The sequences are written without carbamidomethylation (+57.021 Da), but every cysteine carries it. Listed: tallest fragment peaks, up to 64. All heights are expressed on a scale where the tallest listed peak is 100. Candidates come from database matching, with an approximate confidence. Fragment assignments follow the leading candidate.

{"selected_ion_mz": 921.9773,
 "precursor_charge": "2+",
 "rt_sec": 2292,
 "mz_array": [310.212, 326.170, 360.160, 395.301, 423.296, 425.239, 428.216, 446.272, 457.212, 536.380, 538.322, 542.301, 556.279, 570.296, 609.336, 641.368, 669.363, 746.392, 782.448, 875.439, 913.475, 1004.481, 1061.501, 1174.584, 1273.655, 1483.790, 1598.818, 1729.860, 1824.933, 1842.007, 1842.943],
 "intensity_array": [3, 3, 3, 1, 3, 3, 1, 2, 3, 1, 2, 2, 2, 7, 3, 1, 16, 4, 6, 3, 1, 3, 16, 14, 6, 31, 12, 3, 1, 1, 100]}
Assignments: 446.272 y4 | 609.336 y5 +Y | 746.392 y6 +H | 875.439 y7 +E | 1004.481 y8 +E | 1061.501 y9 +G | 1174.584 y10 +I | 1273.655 y11 +V | 1483.790 y13 +PL | 1598.818 y14 +D | 1729.860 y15 +M | 360.160 b3 +IMD | 457.212 b4 +P | 570.296 b5 +L | 669.363 b6 +V | 782.448 b7 +I | 542.301 a5 | 641.368 a6 | 1842.943 precursor | 310.212 internal-PLV | 326.170 internal-DPL | 423.296 internal-PLVI | 425.239 internal-DPLV
Best hit: IMDPLVIGEEHYTVAR
P(correct): 99%
Molecular formula: C82H131N21O25S; Calculated mass: 1841.9346 Da; Error: +3.0 ppm; Matched intensity: 96%; Backbone bonds with an ion: 12 of 15; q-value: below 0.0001; Protein's organism: Caulobacter vibrioides; Measured neutral mass: 1841.940 Da; Order taken from the database: T13-R16

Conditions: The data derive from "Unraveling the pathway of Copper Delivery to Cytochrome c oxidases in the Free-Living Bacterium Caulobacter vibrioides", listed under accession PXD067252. Sample from Caulobacter vibrioides NA1000. Sample conditions: strain: NA1000; material: whole cells. Proteins were proteolysed with trypsin. Analysis was carried out on timsTOF Pro.